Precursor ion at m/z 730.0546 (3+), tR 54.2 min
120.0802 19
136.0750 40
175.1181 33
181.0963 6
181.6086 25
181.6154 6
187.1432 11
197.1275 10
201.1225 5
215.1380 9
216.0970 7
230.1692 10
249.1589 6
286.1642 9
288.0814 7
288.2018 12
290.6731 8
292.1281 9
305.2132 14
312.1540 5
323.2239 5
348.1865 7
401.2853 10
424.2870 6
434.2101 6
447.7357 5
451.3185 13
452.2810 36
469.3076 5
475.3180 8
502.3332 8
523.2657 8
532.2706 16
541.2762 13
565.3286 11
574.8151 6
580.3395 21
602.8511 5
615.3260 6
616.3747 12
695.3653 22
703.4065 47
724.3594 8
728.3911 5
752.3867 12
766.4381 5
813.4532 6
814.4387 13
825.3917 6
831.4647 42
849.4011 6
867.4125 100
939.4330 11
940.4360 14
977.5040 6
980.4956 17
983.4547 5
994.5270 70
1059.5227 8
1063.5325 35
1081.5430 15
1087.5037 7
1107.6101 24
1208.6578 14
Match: [+304.2071]-FQDGDLTLYQSNTILR
Reliability: high
Modified residues: a TMTpro tag on the N-terminus
Molecular formula: C91[13C]7H155N23[15N]2O31
Calculated mass: 2187.1496 Da
Error: -3.5 ppm
Explained intensity: 73%
Bonds covered: 15 of 15
Protein match: Glutathione S-transferase P (GSTP1, P09211)
Organism: Homo sapiens
Neutral mass: 2187.142 Da
Annotated peaks: 120.0802 F immonium, 136.0750 Y immonium, 175.1181 y1, 187.1432 internal LT-CO, 197.1275 internal LT-H2O, 215.1380 internal LT, 216.0970 internal QS, 288.0814 internal DGD, 288.2018 y2, 292.1281 internal YQ, 305.2132 cleaved tag, 401.2853 y3, 424.2870 a1, 452.2810 b1, 502.3332 y4, 580.3395 b2, 616.3747 y5, 695.3653 b3, 703.4065 y6, 752.3867 b4, 813.4532 y7-H2O, 814.4387 y7-NH3, 831.4647 y7, 849.4011 b5-H2O, 867.4125 b5, 977.5040 y8-NH3, 980.4956 b6, 994.5270 y8, 1063.5325 b7-H2O, 1081.5430 b7, 1107.6101 y9, 1208.6578 y10

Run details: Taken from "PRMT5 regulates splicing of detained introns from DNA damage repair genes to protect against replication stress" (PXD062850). Organism: Homo sapiens. Experimental condition: material: Merkel cell carcinoma cells. The protease used was trypsin. Data were collected with HCD fragmentation on Orbitrap Eclipse.